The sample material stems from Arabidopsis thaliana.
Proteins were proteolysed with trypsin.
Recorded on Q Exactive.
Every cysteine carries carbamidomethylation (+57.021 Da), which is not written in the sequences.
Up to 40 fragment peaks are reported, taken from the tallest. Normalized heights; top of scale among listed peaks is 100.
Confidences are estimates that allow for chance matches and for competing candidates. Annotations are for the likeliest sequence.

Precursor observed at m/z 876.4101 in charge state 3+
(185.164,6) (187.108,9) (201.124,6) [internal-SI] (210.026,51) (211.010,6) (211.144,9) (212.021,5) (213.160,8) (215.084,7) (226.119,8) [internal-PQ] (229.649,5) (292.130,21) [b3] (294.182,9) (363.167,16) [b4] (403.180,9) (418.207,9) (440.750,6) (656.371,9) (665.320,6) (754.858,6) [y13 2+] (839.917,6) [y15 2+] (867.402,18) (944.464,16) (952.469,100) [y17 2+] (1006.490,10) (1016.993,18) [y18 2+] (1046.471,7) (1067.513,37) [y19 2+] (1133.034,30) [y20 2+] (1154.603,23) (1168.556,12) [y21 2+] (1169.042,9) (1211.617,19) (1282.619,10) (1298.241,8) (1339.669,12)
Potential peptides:
- SGFAMTEPQVASSDATNIECSIRR, 90%
Modifications: only the fixed ones; Molecular formula: C107H175N33O40S2; Theoretical neutral mass: 2626.2115 Da; Error: -1.2 ppm; Explained intensity: 47%; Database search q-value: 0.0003; Precursor neutral mass: 2626.208 Da; Order not shown by the fragments: S1-F3, P8-Q9, V10-A11, S12-R24